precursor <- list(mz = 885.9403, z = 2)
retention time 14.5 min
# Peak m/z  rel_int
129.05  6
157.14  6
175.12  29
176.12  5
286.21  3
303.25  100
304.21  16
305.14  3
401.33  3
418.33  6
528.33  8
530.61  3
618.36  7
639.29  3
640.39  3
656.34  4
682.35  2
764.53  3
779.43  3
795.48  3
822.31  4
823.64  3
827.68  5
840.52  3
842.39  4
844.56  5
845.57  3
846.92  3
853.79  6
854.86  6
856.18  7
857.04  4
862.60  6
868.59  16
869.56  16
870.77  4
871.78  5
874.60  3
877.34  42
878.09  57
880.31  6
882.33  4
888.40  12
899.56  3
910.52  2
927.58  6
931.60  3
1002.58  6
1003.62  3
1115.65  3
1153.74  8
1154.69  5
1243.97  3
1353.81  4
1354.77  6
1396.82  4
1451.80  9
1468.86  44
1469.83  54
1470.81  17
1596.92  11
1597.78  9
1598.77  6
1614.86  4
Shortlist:
#1 RGNAEQIASPEAEDKR (prob. 99%)
Mods: none | Explained intensity: 53% | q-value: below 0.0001 | Source protein: Proteophosphoglycan PPG1 (PPG1, A0A125YQC7) | Protein's organism: Toxoplasma gondii | Measured neutral mass: 1769.866 Da | Order not fixed by the main ion series: N3-E5, P10-E11, A12-E13
Interpreted peaks: 157.14 y1-H2O | 175.12 y1 | 286.21 y2-NH3 | 303.25 y2 | 401.33 y3-NH3 | 418.33 y3 | 528.33 b5 | 618.36 y5 | 639.29 b6-NH3 | 656.34 b6 | 779.43 y14++ | 840.52 b8 | 844.56 y7 | 845.57 y7 13C | 877.34 prec-H2O++ | 899.56 a9 | 910.52 b9-NH3 | 927.58 b9 | 931.60 y8 | 1002.58 y9 | 1003.62 y9 13C | 1115.65 y10 | 1153.74 b11 | 1154.69 b11 13C | 1353.81 b13 | 1354.77 y12-H2O | 1451.80 b14-NH3 | 1468.86 b14 | 1596.92 b15 | 1614.86 y15

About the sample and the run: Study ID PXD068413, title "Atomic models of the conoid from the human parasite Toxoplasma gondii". The sample is from Toxoplasma gondii. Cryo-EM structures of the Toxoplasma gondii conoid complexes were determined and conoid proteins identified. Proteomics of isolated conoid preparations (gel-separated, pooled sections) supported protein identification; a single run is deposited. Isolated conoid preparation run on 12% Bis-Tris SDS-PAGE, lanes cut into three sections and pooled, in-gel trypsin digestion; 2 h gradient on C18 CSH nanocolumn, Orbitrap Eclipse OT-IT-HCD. The peptides result from digestion with trypsin. The data come from Orbitrap Eclipse. Fragments were measured at unit resolution, so match them within 0.5 m/z.